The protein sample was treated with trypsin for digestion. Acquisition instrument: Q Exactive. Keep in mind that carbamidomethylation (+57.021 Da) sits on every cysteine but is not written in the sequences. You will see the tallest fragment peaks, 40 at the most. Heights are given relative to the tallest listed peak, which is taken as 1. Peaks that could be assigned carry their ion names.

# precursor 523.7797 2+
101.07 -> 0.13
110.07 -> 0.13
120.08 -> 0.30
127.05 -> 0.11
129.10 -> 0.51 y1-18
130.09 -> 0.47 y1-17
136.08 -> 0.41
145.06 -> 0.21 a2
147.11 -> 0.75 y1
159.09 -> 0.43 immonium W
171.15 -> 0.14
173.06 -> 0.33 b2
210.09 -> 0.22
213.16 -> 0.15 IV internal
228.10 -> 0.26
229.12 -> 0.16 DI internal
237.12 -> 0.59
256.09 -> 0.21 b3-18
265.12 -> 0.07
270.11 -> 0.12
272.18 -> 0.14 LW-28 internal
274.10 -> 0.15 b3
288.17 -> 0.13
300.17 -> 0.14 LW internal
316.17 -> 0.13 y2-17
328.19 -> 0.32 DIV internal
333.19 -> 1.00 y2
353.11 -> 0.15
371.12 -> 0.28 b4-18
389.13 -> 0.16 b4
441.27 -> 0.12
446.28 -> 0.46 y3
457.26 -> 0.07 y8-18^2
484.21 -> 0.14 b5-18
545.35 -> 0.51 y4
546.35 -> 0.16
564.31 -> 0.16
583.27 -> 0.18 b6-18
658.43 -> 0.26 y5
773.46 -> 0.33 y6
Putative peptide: DGTDIVLWK
Assignment confidence: 99%
Error: +0.4 ppm
Matched intensity: 70%
Bond coverage: 7 of 8
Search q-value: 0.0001